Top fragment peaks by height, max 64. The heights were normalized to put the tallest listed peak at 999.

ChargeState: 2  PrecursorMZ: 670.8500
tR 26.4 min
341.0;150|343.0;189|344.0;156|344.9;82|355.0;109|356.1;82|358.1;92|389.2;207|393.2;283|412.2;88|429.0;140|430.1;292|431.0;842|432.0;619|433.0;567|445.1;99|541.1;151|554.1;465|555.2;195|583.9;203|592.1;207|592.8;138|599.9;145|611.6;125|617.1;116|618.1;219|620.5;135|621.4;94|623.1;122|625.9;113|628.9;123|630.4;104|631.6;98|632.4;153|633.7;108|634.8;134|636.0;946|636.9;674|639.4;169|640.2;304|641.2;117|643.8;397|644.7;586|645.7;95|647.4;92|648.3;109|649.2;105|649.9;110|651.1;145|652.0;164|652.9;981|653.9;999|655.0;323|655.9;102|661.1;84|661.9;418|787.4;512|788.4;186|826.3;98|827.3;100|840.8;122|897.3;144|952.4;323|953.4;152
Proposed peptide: not identified

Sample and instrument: Proteins were digested with trypsin. Acquired with CID fragmentation. Fragment tolerance: 0.5 m/z.